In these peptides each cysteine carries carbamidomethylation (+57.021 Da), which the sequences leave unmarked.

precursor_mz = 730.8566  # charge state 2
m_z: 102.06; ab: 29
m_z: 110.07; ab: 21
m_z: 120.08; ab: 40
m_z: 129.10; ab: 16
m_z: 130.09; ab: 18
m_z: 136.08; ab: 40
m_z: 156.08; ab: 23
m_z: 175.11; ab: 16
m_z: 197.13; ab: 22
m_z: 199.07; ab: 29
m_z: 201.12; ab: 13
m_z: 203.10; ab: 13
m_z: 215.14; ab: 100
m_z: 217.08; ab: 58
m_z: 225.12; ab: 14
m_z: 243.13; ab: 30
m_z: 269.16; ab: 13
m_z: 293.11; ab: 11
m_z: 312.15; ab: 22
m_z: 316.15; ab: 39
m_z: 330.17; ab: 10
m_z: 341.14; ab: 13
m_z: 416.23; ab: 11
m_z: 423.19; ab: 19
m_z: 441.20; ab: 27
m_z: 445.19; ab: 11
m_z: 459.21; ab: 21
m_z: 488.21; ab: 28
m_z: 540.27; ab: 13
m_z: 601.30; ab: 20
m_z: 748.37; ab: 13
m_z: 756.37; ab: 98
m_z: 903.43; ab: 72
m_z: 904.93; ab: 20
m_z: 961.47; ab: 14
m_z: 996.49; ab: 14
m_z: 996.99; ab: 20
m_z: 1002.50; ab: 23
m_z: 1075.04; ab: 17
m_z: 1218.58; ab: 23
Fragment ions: 102.06 (a1), 110.07 (H immonium), 120.08 (F immonium), 156.08 (y1), 199.07 (internal-SE-H2O), 201.12 (internal-IS), 215.14 (a2), 217.08 (internal-SE), 225.12 (b2-H2O), 243.13 (b2), 269.16 (y2), 312.15 (b3-H2O), 316.15 (internal-SEV), 330.17 (b3), 341.14 (internal-PDQ), 416.23 (y3), 441.20 (b4-H2O), 459.21 (b4), 488.21 (internal-FPDQ), 540.27 (b5-H2O), 601.30 (internal-PDQFI), 756.37 (y6), 903.43 (y7), 1002.50 (y8), 1218.58 (y10)
Proposed sequence: EISEVFPDQFIH, probability 99%
Modifications: none
Calculated monoisotopic mass: 1459.6983 Da
Precursor mass error: +0.2 ppm
Explained intensity: 75%
Organism: Homo sapiens
Order not shown by the fragments: E1-I2, P7-Q9

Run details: Biological source: Homo sapiens. Recorded for this sample: material: FFPE prostate tissue; method: super-SILAC spike-in, SAX fractionation, Q Exactive. These are HCD spectra.